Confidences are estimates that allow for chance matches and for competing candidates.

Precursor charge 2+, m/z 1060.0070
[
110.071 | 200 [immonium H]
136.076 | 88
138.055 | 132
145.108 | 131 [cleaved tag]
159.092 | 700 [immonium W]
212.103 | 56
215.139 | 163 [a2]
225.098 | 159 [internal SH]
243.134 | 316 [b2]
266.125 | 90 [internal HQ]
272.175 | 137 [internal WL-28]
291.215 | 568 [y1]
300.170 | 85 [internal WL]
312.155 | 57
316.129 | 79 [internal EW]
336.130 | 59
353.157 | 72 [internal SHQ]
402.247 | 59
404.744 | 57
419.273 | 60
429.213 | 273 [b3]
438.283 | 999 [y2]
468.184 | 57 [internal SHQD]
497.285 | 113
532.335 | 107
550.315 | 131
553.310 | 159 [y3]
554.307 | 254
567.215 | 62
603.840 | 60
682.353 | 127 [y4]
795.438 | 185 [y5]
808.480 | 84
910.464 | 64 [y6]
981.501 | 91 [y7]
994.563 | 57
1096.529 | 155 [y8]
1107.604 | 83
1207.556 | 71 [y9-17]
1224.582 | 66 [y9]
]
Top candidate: IEWLESHQDADIEDFK(itraq4)
Reliability: confident
Chemical formula: C92[13C]3H139N22[15N]O32 | Precursor mass error: -1.6 ppm | Explained intensity: 77% | Protein's organism: Mus musculus | Measured neutral mass: 2117.999 Da

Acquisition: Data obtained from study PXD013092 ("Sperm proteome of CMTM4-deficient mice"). Species sampled: Mus musculus. Recorded for this sample: material: sperm; itraq mix: Cmtm4 knockout and wild type. Proteins were proteolysed with trypsin. MS instrument: Q Exactive.